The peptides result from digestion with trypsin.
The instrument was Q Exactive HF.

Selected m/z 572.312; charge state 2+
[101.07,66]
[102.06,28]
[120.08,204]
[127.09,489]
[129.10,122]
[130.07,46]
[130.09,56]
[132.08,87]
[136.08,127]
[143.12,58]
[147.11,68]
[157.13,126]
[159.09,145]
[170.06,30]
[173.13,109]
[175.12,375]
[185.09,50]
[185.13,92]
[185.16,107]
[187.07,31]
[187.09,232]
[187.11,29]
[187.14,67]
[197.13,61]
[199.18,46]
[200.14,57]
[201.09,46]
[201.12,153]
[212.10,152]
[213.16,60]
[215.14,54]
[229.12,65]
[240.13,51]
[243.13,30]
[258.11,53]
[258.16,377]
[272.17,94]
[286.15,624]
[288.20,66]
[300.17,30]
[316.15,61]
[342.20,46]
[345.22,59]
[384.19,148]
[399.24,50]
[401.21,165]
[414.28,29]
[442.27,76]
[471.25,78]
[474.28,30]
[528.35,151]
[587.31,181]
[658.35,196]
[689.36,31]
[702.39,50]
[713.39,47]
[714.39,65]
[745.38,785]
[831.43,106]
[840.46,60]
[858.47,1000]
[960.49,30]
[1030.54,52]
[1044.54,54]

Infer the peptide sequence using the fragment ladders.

A neutral mass of 1142.609 Da follows from the precursor at m/z 572.312 with charge 2+.

y series, read from the C-terminus, starting from water plus a proton (19.018):
y1 175.12: +156.10 = R
y3 401.21: +226.09 = maybe E + P; order not shown
y5 587.31: +186.10 = maybe S + V; order not shown
y6 658.35: +71.04 = A
y7 745.38: +87.03 = S
y8 858.47: +113.09 = L/I
y9 1044.54: +186.07 = W
Between the last y ion and the whole peptide (MH+): 99.08 = V

Here is the b series, read from the N-terminus and starting from a proton (1.007):
b2 286.15: +285.14 = maybe E + R, or V + W; order not shown
b3 399.24: +113.09 = L/I
b ion 840.46: +441.22 = a gap that this step does not resolve
Subtracting water and the last b ion from MH+: 285.15 = maybe E + R, or V + W; order not shown

From b 840.46, y 401.21 and the neutral mass: 97.05 = P
From b 840.46, y 175.12 and the neutral mass: 129.04 = E

Sequence with mass gaps: VWLSA(186.10 Da)PER. Each L may be isoleucine.

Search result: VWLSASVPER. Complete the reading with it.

SV accounts for the 186.10 gap (calc. 186.100).
Its calculated mass is 1142.608 Da, and the precursor gives 1142.609.

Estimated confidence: 99%
Fragment annotation: imm E = 102.06 | imm W = 159.09 | LS-28 internal = 173.13 | y1 = 175.12 | SV internal = 187.11 | VP internal = 197.13 | LS internal = 201.12 | a2 = 258.16 | WL-28 internal = 272.17 | b2 = 286.15 | WL internal = 300.17 | y3-17 = 384.19 | b3 = 399.24 | y3 = 401.21 | y5 = 587.31 | y6 = 658.35 | y7 = 745.38 | b8 = 840.46 | y8 = 858.47 | y9 = 1044.54